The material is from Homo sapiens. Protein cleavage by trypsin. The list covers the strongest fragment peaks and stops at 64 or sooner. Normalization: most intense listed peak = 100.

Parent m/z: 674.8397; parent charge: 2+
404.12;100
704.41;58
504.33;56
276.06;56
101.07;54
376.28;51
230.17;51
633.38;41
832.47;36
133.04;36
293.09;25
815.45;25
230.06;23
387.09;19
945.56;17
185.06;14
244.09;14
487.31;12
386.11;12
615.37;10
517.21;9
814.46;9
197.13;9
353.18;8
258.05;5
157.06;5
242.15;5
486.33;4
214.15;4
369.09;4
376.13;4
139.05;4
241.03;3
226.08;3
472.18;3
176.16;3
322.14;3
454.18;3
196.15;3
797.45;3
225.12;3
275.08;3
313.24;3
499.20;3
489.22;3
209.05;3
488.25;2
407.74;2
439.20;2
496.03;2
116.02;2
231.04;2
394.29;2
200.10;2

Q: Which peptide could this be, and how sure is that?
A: C[+57.0215]DQLQAEQK[+229.1629]
Confidence: 99%

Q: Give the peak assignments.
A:
| m/z | ion |
|---|---|
| 101.07 | Q immonium |
| 133.04 | a1 |
| 200.10 | internal QA |
| 214.15 | internal QL-CO |
| 230.17 | intact tag |
| 242.15 | internal QL |
| 244.09 | internal DQ |
| 258.05 | b2-H2O |
| 276.06 | b2 |
| 376.13 | a3 |
| 376.28 | y1 |
| 386.11 | b3-H2O |
| 387.09 | b3-NH3 |
| 404.12 | b3 |
| 407.74 | y5-H2O++ |
| 486.33 | y2-H2O |
| 487.31 | y2-NH3 |
| 499.20 | b4-H2O |
| 504.33 | y2 |
| 517.21 | b4 |
| 615.37 | y3-H2O |
| 633.38 | y3 |
| 704.41 | y4 |
| 814.46 | y5-H2O |
| 815.45 | y5-NH3 |
| 832.47 | y5 |
| 945.56 | y6 |

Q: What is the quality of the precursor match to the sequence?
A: The deviation from the calculated m/z of 674.8401 is -0.5 ppm.

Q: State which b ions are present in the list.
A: b2, b3 and b4.

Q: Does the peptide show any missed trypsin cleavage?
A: Missed sites: 0.